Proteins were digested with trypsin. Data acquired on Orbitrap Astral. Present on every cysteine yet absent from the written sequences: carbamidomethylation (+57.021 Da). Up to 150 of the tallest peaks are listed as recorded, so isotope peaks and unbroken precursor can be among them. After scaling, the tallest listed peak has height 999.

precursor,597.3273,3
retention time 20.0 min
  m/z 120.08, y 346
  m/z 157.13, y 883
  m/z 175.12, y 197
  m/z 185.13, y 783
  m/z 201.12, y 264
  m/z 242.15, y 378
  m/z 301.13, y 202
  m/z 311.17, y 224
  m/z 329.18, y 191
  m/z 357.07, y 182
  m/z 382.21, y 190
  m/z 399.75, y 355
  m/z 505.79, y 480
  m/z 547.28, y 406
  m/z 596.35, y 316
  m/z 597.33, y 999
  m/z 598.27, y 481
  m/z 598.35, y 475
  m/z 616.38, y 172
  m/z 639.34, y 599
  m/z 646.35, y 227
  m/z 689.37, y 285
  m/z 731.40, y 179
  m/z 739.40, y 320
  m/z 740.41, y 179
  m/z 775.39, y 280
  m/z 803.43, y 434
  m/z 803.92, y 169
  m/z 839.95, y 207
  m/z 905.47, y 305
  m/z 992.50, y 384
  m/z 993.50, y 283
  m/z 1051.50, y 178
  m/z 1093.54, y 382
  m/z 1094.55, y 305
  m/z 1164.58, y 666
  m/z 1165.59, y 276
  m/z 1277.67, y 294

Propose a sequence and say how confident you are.
LAGATVIATSSSDAKLER
Assignment confidence: 99%

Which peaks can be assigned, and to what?
157.13,a2
175.12,y1
185.13,b2
201.12,internal TV
242.15,b3
329.18,internal GATV
547.28,y10++
616.38,y5
639.34,y12++
731.40,y6
739.40,y14++
803.43,y16++
803.92,y16++ isotope
905.47,y8
992.50,y9
993.50,y9 isotope
1093.54,y10
1094.55,y10 isotope
1164.58,y11
1165.59,y11 isotope
1277.67,y12

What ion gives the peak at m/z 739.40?
m/z 739.40 represents y14++, namely the last 14 residues (TVIATSSSDAKLER), charge 2+.

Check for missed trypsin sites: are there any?
Cleavage did not occur after K15; the total is 1.

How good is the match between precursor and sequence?
The theoretical m/z is 597.3267, which gives an error of +1.1 ppm.